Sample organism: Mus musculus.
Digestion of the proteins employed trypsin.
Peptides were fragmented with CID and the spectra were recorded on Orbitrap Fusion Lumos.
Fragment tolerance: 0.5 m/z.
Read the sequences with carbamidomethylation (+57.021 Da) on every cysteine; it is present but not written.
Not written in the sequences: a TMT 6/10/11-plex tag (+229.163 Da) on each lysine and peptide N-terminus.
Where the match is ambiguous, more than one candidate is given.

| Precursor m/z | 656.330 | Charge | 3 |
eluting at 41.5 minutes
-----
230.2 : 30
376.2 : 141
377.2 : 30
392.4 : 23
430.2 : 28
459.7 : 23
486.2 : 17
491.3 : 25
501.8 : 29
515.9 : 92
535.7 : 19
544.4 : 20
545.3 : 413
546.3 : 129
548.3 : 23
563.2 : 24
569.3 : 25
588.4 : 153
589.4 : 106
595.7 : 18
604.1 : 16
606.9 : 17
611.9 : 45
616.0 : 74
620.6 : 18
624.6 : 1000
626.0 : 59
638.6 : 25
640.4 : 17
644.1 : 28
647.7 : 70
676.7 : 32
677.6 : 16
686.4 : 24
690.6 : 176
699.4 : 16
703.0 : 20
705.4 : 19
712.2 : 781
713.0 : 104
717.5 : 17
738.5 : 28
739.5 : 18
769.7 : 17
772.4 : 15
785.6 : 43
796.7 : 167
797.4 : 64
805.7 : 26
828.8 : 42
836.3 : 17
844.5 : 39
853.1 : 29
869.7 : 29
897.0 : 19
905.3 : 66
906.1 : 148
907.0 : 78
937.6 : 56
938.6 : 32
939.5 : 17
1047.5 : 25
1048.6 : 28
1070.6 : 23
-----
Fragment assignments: {"712.2": "y10^2+", "545.3": "b3", "690.6": "b10^2+", "796.7": "b12^2+", "588.4": "y3", "376.2": "y1", "546.3": "b3 13C", "515.9": "b7^2+", "626.0": "b9^2+", "937.6": "y6", "938.6": "y6 13C", "676.7": "y9^2+", "377.2": "y1 13C", "1048.6": "y7-H2O", "430.2": "b2", "491.3": "y2", "544.4": "b8^2+"}
Interpretation: AEDAREEGYEPDK
Estimated probability: 0.99
Runners-up: nothing close
Mods: only the fixed ones; Elemental formula: C78[13C]8H133N19[15N]2O31; Calculated mass: 1965.9685 Da; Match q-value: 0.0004; Protein match: Microtubule-associated protein 1B (Map1b, P14873); Residues: 1023-1035; Order not fixed by the main ion series: A1-E2, R5-E7